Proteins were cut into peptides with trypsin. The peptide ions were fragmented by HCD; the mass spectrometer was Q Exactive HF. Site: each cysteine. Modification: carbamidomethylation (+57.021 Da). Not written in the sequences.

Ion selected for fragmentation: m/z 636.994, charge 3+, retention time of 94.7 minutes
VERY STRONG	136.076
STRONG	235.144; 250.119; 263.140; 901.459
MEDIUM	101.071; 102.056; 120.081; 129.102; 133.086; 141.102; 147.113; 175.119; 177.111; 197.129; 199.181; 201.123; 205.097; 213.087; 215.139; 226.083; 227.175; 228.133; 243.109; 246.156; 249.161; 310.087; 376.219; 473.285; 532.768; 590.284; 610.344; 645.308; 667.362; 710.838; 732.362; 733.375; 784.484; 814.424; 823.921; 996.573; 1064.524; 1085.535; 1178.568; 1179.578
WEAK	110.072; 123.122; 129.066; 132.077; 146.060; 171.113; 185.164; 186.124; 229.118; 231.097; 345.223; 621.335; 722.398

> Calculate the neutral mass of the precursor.
The expression (m/z − 1.00728) × 3 evaluates to 1907.960 Da.

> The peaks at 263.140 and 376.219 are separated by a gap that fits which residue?
The peaks are 113.079 apart, matching leucine or isoleucine (L/I) with residue mass 113.084.

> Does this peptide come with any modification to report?
No, there is none to report.

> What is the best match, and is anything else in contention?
{"VYLINQNYSFGHQVAR": "almost certain, 99%"}

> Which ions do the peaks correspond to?
101.071 = imm Q, 110.072 = imm H, 120.081 = imm F, 136.076 = imm Y, 171.113 = int VA, 175.119 = y1+, 199.181 = int LI-CO, 205.097 = int FG, 227.175 = int LI, 228.133 = int IN, 235.144 = a2+, 243.109 = int NQ, 246.156 = y2+, 263.140 = b2+, 345.223 = y3+, 376.219 = b3+, 473.285 = y4+, 532.768 = y9++, 610.344 = y5+, 645.308 = y11-NH3++, 667.362 = y6+, 710.838 = y12++, 814.424 = y7+, 823.921 = y14++, 901.459 = y8+, 1064.524 = y9+, 1178.568 = y10+, 1179.578 = y10+ 13C

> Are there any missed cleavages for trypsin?
It has none.

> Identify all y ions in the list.
y1, y2, y3, y4, y5, y6, y7, y8, y9, y10, y12 and y14.